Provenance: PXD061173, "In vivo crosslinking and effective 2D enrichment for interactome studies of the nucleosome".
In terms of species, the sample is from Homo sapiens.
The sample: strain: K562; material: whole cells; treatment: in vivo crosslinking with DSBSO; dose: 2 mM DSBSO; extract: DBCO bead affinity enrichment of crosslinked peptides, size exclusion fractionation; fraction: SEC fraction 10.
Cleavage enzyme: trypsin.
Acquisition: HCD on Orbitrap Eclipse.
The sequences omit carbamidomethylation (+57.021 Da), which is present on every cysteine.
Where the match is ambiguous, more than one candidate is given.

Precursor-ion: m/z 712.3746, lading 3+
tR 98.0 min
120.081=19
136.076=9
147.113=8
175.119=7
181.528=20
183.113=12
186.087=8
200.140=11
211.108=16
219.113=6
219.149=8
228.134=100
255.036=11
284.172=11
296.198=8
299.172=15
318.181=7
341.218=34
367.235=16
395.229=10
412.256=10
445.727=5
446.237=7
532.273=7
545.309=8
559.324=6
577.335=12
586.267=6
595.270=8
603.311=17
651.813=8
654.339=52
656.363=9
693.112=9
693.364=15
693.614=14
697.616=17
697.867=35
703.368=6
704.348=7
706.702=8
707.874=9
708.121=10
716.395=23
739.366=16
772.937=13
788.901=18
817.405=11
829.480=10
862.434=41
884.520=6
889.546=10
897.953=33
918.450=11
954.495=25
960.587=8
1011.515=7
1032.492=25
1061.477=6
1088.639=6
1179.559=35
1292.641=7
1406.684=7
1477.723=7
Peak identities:
- immonium F, 120.081
- immonium Y, 136.076
- y1, 147.113
- internal AN, 186.087
- a2, 200.140
- b2-NH3, 211.108
- internal AF, 219.113
- b2, 228.134
- y2, 284.172
- internal NLA, 299.172
- internal AFV, 318.181
- b3, 341.218
- b4-NH3, 395.229
- b4, 412.256
- internal NLAF, 446.237
- b5, 559.324
- y5, 654.339
- p-NH3(3+), 706.702
- y12(2+), 739.366
- y13(2+), 788.901
- y6, 817.405
- y14(2+), 862.434
- y15(2+), 897.953
- y7, 918.450
- y16(2+), 954.495
- y17(2+), 1011.515
- y8, 1032.492
- y9, 1179.559
- y10, 1292.641
- y11, 1406.684
- y12, 1477.723
Ranked matches: {"LNLAFVANLFNTYPCLHK": "99%"}
Modifications: only the fixed ones | Formula: C100H151N25O25S | Calculated mass: 2134.1034 Da | Precursor mass error: -0.7 ppm | Intensity explained: 62% | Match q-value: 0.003 | Species: Homo sapiens | Observed mass: 2134.102 Da | Residues the ladder does not order: P14-L16